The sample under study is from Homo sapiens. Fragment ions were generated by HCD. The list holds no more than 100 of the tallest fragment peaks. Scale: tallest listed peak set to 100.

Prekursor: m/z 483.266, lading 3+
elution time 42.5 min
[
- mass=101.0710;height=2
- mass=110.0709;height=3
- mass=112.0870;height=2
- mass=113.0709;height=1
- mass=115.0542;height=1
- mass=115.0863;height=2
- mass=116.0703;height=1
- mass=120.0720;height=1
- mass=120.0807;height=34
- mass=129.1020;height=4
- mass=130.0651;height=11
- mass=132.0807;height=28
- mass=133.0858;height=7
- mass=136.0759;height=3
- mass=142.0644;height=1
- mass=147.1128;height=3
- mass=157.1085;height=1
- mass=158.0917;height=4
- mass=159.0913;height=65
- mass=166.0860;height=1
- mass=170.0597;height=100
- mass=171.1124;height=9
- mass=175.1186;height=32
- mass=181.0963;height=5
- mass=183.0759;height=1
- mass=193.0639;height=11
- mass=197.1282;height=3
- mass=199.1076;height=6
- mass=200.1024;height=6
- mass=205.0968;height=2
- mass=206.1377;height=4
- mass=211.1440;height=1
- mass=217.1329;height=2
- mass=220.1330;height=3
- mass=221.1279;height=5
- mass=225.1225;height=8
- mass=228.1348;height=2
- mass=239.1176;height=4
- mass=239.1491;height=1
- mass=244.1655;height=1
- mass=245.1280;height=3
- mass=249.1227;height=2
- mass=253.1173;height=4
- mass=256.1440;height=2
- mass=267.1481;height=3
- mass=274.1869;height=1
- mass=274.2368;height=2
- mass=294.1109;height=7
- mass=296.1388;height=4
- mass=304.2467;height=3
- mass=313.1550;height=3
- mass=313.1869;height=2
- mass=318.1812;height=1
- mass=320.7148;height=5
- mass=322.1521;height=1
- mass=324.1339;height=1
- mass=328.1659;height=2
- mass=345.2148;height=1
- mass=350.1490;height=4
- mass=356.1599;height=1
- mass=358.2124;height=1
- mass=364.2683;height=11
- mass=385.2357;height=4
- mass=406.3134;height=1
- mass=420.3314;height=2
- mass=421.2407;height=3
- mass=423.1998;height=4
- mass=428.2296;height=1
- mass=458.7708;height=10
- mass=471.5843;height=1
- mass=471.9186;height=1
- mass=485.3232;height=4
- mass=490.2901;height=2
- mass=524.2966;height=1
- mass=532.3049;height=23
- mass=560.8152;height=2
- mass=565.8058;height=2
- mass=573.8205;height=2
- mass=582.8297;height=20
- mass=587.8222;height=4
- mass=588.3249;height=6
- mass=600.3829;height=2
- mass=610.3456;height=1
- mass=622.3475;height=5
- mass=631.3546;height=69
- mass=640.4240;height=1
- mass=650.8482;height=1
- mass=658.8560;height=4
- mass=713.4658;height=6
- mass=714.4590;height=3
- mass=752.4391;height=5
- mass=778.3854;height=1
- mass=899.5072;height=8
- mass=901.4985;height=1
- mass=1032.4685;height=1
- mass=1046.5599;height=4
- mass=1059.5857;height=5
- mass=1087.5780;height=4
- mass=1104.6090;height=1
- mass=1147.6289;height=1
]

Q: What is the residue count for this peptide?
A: Residue count: 11.

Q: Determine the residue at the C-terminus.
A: Arginine, i.e. R.

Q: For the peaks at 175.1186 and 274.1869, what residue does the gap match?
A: Gap of 99.0683 observed, consistent with residue mass 99.0684 for valine (V).

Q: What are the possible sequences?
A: {"WPTFFERPLVR": "99%"}

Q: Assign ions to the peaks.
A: immonium R-NH3 (112.09), immonium F (120.08), y1-H2O (157.11), y1-NH3 (158.09), immonium W (159.09), int(PT-CO) (171.11), y1 (175.12), int(PT-H2O) (181.10), int(PT) (199.11), int(PL) (211.14), int(TF-CO) (221.13), int(TF) (249.12), a2 (256.14), y2 (274.19), y5^2+ (320.71), y6^2+ (385.24), y10^3+ (421.24), y7^2+ (458.77), y8^2+ (532.30), y9-H2O^2+ (573.82), y9^2+ (582.83), y10-H2O^2+ (622.35), y10^2+ (631.35), y5 (640.42), y6-NH3 (752.44), int(PTFFER) (778.39), y7-NH3 (899.51), y9-NH3 (1147.63)